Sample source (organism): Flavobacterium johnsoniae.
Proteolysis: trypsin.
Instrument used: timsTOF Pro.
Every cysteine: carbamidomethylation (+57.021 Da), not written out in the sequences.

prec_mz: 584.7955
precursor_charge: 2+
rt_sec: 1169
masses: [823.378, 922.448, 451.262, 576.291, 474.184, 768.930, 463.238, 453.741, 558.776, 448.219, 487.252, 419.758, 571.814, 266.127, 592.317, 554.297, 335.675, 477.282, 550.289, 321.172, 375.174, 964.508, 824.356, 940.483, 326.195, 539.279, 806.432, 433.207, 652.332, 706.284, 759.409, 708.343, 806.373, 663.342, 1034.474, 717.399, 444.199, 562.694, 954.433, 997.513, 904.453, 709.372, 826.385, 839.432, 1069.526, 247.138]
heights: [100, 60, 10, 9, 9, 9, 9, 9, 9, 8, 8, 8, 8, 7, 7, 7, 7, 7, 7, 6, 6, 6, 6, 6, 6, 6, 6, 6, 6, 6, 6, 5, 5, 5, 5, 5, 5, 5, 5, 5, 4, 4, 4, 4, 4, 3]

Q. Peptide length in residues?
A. 11 amino acid residues.

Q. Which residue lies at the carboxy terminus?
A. Lysine (K).

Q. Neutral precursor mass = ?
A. That works out to 1167.576 Da: (m/z − 1.00728) × 2.

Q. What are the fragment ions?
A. 321.17 y3+ +SSK, 550.29 y5+ +TQ, 708.34 y7+ +AS, 823.38 y8+ +D, 922.45 y9+ +V, 1069.53 y10+ +F, 904.45 y9-H2O+, 576.29 p-NH3++, 433.21 int FVDA

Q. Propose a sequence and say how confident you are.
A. VFVDASTQSSK (99%)

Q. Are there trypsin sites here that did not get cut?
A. No missed sites.

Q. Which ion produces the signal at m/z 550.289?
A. mz=550.289; ion=y5+; description=the last 5 residues (TQSSK), charge 1+

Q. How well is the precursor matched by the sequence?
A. Against the calculated m/z of 584.7959, the error is -0.6 ppm.